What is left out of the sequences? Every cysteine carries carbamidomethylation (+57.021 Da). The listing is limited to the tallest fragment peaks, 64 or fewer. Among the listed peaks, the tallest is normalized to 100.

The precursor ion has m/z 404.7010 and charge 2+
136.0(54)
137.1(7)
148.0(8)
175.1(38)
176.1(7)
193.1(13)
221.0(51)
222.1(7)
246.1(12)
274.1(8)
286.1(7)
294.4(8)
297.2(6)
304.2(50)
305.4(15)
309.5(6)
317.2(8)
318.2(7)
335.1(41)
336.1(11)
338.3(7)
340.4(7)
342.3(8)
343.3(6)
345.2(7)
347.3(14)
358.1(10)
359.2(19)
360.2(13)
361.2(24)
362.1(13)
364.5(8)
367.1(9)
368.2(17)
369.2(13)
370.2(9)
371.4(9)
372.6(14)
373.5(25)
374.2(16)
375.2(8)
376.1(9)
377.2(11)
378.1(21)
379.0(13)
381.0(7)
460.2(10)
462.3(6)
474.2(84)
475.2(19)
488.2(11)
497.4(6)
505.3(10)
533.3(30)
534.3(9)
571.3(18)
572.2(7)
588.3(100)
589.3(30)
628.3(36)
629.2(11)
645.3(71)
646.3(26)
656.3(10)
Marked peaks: 175.1 -> y1 | 193.1 -> a2 | 221.0 -> b2 | 286.1 -> y2-H2O | 304.2 -> y2 | 317.2 -> b3-H2O | 335.1 -> b3 | 474.2 -> y4 | 475.2 -> y4 iso1 | 488.2 -> b5-NH3 | 505.3 -> b5 | 588.3 -> y5 | 589.3 -> y5 iso1 | 645.3 -> y6 | 646.3 -> y6 iso1
First choice: YGNAVER (fairly confident, 95%)
Error: -0.1 ppm
Intensity explained: 47%
Backbone bonds with an ion: 5 of 6
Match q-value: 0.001

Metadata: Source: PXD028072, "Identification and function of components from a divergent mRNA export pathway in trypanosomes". Derived from Trypanosoma cruzi Dm28c. Experimental condition: strain: Dm28c; genotype: wild type. Digestion was done with trypsin. MS used: LTQ Orbitrap XL ETD. MS2 resolution: low (0.5 m/z tolerance).